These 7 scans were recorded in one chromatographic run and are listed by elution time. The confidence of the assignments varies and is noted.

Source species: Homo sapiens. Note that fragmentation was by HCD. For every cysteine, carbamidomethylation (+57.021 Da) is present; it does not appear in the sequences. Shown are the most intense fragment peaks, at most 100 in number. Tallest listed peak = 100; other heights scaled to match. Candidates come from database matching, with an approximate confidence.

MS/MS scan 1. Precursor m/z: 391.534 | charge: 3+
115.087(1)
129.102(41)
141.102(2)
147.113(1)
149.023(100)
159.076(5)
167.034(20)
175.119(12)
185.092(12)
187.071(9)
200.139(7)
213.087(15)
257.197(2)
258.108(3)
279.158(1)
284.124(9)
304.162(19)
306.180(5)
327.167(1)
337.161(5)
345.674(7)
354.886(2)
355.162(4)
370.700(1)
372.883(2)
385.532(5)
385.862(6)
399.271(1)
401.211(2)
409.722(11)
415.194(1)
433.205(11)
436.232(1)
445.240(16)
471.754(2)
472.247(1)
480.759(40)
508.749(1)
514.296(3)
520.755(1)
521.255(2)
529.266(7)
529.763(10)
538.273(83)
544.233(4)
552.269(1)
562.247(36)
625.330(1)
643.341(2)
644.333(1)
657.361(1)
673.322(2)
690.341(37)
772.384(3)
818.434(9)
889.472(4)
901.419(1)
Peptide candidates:
- PDAAKKEEER (confidence 0.99)
Mods: none; Monoisotopic mass: 1171.5833 Da; Cleavages seen: 9 of 9; Taxon: Homo sapiens; Observed mass: 1171.580 Da; Order taken from the database: none
Peak annotations:
- 159.076: int DA-CO
- 175.119: y1
- 185.092: a2
- 187.071: int DA
- 200.139: int AK
- 213.087: b2
- 257.197: int KK
- 258.108: int DAA
- 284.124: b3
- 304.162: y2
- 306.180: b6(2+)
- 327.167: a4
- 337.161: y5-NH3(2+)
- 345.674: y5(2+)
- 355.162: b4
- 370.700: b7(2+)
- 385.532: precursor-H2O(3+)
- 385.862: precursor-NH3(3+)
- 399.271: int AAKK
- 401.211: y6-NH3(2+)
- 409.722: y6(2+)
- 415.194: y3-H2O
- 433.205: y3
- 436.232: y7-H2O(2+)
- 445.240: y7(2+)
- 471.754: y8-H2O(2+)
- 472.247: y8-NH3(2+)
- 480.759: y8(2+)
- 529.266: y9-H2O(2+)
- 529.763: y9-NH3(2+)
- 538.273: y9(2+)
- 544.233: y4-H2O
- 562.247: y4
- 690.341: y5
- 818.434: y6
- 889.472: y7

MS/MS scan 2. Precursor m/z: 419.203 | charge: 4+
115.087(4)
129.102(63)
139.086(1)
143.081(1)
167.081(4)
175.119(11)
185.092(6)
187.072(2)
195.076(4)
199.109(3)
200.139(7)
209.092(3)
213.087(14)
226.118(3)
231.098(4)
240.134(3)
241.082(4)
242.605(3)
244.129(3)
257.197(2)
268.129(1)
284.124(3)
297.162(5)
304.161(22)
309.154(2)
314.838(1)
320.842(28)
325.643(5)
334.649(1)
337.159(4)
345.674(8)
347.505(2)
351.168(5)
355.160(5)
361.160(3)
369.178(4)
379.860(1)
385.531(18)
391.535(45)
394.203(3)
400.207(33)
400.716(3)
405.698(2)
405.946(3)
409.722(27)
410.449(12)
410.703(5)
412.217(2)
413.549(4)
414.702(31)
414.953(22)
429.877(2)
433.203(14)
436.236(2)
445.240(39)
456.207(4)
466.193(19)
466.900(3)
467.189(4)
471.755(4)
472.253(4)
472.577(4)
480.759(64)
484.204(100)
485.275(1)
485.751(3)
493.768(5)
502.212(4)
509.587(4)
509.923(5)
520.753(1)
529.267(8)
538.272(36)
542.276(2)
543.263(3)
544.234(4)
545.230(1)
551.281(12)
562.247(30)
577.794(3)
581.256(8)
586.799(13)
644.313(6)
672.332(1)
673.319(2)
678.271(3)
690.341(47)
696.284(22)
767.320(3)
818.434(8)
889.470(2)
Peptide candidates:
- EEKDPDAAKKEEER (confidence 0.99)
Mods: none; Monoisotopic mass: 1672.7904 Da; Cleavages seen: 12 of 13; Taxon: Homo sapiens; Observed mass: 1672.783 Da; Order taken from the database: none
Peak annotations:
- 115.087: int AA-CO
- 143.081: int AA
- 175.119: y1
- 185.092: b3-H2O(2+)
- 187.072: int DA
- 200.139: int AK
- 213.087: int DP
- 231.098: a2
- 241.082: b2-H2O
- 242.605: b4-H2O(2+)
- 244.129: int KD
- 257.197: int KK
- 284.124: int PDA
- 297.162: y7(3+)
- 304.161: y2
- 320.842: y8(3+)
- 337.159: y5-NH3(2+)
- 345.674: y5(2+)
- 355.160: int PDAA
- 369.178: b3-H2O
- 391.535: y10(3+)
- 400.716: y6-H2O(2+)
- 409.722: y6(2+)
- 414.702: precursor-H2O(4+)
- 414.953: precursor-H2O(4+) M+1
- 429.877: y11(3+)
- 433.203: y3
- 436.236: y7-H2O(2+)
- 445.240: y7(2+)
- 456.207: int KDPD
- 471.755: y8-H2O(2+)
- 472.253: y8-H2O(2+) M+1
- 472.577: y12(3+)
- 480.759: y8(2+)
- 484.204: b4-H2O
- 502.212: b4
- 529.267: y9-H2O(2+)
- 538.272: y9(2+)
- 544.234: y4-H2O
- 562.247: y4
- 577.794: y10-H2O(2+)
- 581.256: b5-H2O
- 586.799: y10(2+)
- 644.313: y11(2+)
- 672.332: y5-H2O
- 673.319: y5-NH3
- 690.341: y5
- 696.284: b6-H2O
- 767.320: b7-H2O
- 818.434: y6
- 889.470: y7

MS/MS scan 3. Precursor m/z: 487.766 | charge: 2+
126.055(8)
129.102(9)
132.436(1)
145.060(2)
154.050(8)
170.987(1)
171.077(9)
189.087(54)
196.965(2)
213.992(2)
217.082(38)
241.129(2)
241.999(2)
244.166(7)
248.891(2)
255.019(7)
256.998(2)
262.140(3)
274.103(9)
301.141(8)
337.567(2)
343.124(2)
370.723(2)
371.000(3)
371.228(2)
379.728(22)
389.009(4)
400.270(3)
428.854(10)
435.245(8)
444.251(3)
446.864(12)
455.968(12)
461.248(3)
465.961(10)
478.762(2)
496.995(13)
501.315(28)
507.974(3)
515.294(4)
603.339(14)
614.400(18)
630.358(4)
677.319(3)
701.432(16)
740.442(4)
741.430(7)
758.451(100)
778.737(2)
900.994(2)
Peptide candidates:
- SEGSLTRPK (confidence 0.99)
Mods: none; Monoisotopic mass: 973.5193 Da; Cleavages seen: 7 of 8; Taxon: Homo sapiens; Observed mass: 973.517 Da; Order taken from the database: P8-K9
Peak annotations:
- 129.102: y1-H2O
- 145.060: int GS
- 189.087: a2
- 217.082: b2
- 244.166: y2
- 274.103: b3
- 343.124: b4-H2O
- 370.723: y7-H2O(2+)
- 379.728: y7(2+)
- 400.270: y3
- 435.245: y8-H2O(2+)
- 444.251: y8(2+)
- 478.762: precursor-H2O(2+)
- 501.315: y4
- 614.400: y5
- 701.432: y6
- 740.442: y7-H2O
- 741.430: y7-NH3
- 758.451: y7

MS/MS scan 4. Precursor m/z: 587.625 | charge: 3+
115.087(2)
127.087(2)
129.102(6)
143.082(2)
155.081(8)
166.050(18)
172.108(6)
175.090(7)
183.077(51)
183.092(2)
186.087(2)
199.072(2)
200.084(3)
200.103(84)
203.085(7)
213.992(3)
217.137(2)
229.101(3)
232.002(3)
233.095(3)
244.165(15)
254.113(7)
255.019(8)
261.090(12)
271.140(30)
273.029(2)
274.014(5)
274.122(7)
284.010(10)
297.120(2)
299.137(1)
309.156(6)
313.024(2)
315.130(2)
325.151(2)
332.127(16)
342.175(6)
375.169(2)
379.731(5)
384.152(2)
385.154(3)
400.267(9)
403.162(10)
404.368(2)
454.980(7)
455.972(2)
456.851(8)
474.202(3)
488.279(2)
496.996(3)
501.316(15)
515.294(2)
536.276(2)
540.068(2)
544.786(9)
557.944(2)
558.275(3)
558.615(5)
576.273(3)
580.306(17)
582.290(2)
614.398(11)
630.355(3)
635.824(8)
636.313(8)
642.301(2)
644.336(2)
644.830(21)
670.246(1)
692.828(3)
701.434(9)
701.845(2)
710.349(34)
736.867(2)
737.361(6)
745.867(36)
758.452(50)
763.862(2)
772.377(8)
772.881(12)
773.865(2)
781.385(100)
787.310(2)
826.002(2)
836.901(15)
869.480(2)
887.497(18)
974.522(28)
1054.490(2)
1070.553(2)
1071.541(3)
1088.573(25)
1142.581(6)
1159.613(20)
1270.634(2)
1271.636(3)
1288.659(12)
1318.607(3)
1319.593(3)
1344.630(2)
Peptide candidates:
- AQAAMEANSEGSLTRPK (confidence 0.99)
Mods: none; Monoisotopic mass: 1759.8523 Da; Cleavages seen: 14 of 16; Taxon: Homo sapiens; Observed mass: 1759.853 Da; Order taken from the database: A1-Q2, P16-K17
Peak annotations:
- 115.087: int AA-CO
- 129.102: y1-H2O
- 143.082: int AA
- 172.108: a2
- 175.090: int AM-CO
- 183.077: b2-NH3
- 186.087: int AN
- 200.103: b2
- 203.085: int AM
- 233.095: int ME-CO
- 244.165: y2
- 254.113: b3-NH3
- 261.090: int ME
- 271.140: b3
- 274.122: int AAM
- 297.120: int EAN-H2O
- 315.130: int EAN
- 325.151: b4-NH3
- 332.127: int AME
- 342.175: b4
- 379.731: y7(2+)
- 400.267: y3
- 403.162: int AAME
- 501.316: y4
- 536.276: y10-NH3(2+)
- 544.786: y10(2+)
- 580.306: y11(2+)
- 614.398: y5
- 635.824: y12-H2O(2+)
- 636.313: y12-NH3(2+)
- 644.830: y12(2+)
- 701.434: y6
- 701.845: y13-NH3(2+)
- 710.349: y13(2+)
- 736.867: y14-H2O(2+)
- 737.361: y14-NH3(2+)
- 745.867: y14(2+)
- 758.452: y7
- 772.377: y15-H2O(2+)
- 772.881: y15-NH3(2+)
- 781.385: y15(2+)
- 836.901: y16-NH3(2+)
- 869.480: y8-H2O
- 887.497: y8
- 974.522: y9
- 1070.553: y10-H2O
- 1071.541: y10-NH3
- 1088.573: y10
- 1142.581: y11-NH3
- 1159.613: y11
- 1270.634: y12-H2O
- 1271.636: y12-NH3
- 1288.659: y12

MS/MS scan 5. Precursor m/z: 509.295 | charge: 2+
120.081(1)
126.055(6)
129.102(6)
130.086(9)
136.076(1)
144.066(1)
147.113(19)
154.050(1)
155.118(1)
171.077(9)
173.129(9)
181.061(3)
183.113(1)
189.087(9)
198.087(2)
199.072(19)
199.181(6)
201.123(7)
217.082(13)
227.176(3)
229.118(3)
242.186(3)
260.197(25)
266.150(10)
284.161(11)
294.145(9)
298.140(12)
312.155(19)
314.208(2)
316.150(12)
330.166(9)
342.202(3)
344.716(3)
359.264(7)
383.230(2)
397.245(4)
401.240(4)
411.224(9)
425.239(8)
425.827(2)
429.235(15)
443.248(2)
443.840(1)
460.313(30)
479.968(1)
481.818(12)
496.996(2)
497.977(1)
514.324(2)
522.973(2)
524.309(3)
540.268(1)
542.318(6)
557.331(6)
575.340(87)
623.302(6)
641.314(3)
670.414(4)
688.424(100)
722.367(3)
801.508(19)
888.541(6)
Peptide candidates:
- ESILDTVLK (confidence 0.50)
- ESILDTVIK (confidence 0.50)
The sequence fits with Ile and with Leu.
Observed mass: 1016.575 Da
Peak annotations under the best match:
- 129.102: y1-H2O
- 130.086: y1-NH3
- 147.113: y1
- 173.129: int SI-CO
- 183.113: int SI-H2O
- 189.087: a2
- 199.072: b2-H2O
- 199.181: int IL-CO
- 201.123: int SI
- 217.082: b2
- 227.176: int IL
- 229.118: int LD
- 242.186: y2-H2O
- 260.197: y2
- 298.140: int DTV-H2O
- 312.155: b3-H2O
- 314.208: int SIL
- 316.150: int DTV
- 330.166: b3
- 342.202: int ILD
- 344.716: y6(2+)
- 359.264: y3
- 425.239: b4-H2O
- 429.235: int SILD
- 443.248: b4
- 460.313: y4
- 540.268: b5-H2O
- 557.331: y5-H2O
- 575.340: y5
- 641.314: b6-H2O
- 670.414: y6-H2O
- 688.424: y6
- 801.508: y7
- 888.541: y8

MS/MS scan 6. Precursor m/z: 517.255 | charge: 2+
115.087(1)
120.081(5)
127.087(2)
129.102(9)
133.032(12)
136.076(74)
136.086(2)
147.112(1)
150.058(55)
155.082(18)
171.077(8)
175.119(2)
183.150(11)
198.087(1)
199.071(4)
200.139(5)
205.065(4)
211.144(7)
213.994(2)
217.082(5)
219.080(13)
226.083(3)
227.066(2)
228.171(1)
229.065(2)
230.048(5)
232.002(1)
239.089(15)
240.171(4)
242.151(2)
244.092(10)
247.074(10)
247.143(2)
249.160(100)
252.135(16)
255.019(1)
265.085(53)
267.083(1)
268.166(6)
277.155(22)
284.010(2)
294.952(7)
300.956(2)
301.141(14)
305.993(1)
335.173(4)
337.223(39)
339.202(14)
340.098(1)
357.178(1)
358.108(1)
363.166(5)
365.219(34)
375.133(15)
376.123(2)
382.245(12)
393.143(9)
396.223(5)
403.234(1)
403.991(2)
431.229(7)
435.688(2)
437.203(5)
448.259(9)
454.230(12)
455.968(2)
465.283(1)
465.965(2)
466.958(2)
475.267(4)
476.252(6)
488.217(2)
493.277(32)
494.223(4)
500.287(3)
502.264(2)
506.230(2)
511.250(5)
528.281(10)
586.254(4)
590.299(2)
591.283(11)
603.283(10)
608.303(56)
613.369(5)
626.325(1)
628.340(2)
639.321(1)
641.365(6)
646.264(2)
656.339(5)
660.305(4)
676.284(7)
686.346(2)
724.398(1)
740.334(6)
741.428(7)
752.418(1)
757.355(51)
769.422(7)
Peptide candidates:
- YLPGPLQDM (confidence 0.99)
Mods: none; Monoisotopic mass: 1032.4950 Da; Cleavages seen: 7 of 8; Observed mass: 1032.495 Da; Order taken from the database: Y1-L2
Peak annotations:
- 127.087: int PG-CO
- 136.076: immonium Y
- 150.058: y1
- 155.082: int PG
- 183.150: int LP-CO
- 211.144: int LP
- 242.151: int LQ
- 244.092: int QD
- 247.074: y2-H2O
- 249.160: a2
- 252.135: int PGP
- 265.085: y2
- 268.166: int LPG
- 277.155: b2
- 339.202: int PLQ
- 357.178: int LQD
- 365.219: int LPGP
- 375.133: y3-H2O
- 393.143: y3
- 396.223: int GPLQ
- 403.234: a4
- 431.229: b4
- 454.230: int PLQD
- 488.217: y4-H2O
- 493.277: int PGPLQ
- 500.287: a5
- 506.230: y4
- 528.281: b5
- 586.254: y5-NH3
- 603.283: y5
- 608.303: int PGPLQD
- 613.369: a6
- 641.365: b6
- 660.305: y6
- 740.334: y7-NH3
- 741.428: a7
- 757.355: y7
- 769.422: b7

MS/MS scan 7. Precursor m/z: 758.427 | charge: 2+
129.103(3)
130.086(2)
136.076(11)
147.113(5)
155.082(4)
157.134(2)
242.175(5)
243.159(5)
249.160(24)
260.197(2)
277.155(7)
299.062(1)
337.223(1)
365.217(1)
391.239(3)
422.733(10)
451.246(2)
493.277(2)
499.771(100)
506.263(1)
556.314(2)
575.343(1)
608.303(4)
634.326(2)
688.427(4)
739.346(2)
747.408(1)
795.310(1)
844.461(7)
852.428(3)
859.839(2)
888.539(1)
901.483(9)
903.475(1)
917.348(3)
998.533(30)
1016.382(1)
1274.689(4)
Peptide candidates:
- IKYLPGPLQDMLK (confidence 0.90)
Mods: none; Monoisotopic mass: 1514.8531 Da; Cleavages seen: 11 of 12; Taxon: Homo sapiens; Observed mass: 1514.839 Da; Order taken from the database: I1-K2
Peak annotations:
- 129.103: y1-H2O
- 130.086: y1-NH3
- 136.076: immonium Y
- 147.113: y1
- 155.082: int PG
- 249.160: int YL-CO
- 260.197: y2
- 277.155: int YL
- 365.217: int LPGP
- 391.239: y3
- 422.733: y7(2+)
- 451.246: y8(2+)
- 493.277: int PGPLQ
- 499.771: y9(2+)
- 506.263: y4
- 556.314: y10(2+)
- 608.303: int PGPLQD
- 634.326: y5
- 747.408: y6
- 844.461: y7
- 901.483: y8
- 998.533: y9
- 1274.689: y11